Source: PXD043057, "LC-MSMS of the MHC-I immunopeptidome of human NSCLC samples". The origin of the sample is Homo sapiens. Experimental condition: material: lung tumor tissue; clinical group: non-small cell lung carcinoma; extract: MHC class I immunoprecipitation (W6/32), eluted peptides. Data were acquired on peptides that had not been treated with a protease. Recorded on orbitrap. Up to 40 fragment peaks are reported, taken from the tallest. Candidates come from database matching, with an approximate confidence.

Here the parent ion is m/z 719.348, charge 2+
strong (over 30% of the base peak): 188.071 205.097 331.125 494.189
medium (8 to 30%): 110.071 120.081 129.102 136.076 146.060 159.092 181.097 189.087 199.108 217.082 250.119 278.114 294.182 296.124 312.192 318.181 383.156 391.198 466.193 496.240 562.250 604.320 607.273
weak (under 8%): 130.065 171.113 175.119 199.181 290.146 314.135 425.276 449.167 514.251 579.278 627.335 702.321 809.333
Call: SENYISDPTILW (99%)
Molecular formula: C66H96N14O22
Cleavages seen: 7 of 11
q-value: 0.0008
Protein's organism: Homo sapiens
Stretches of unproven order: S1-E2, S6-D7, P8-I10
Peak assignments:
m/z 205.097: y1 +W
m/z 318.181: y2 +L
m/z 217.082: b2 +SE
m/z 331.125: b3 +N
m/z 494.189: b4 +Y
m/z 607.273: b5 +I
m/z 809.333: b7 +SD
m/z 189.087: a2
m/z 466.193: a4
m/z 579.278: a5
m/z 294.182: int PTI-H2O
m/z 296.124: int DPT-H2O
m/z 312.192: int PTI
m/z 314.135: int DPT
m/z 391.198: int NYI
m/z 425.276: int PTIL
m/z 136.076: immonium Y
m/z 159.092: immonium W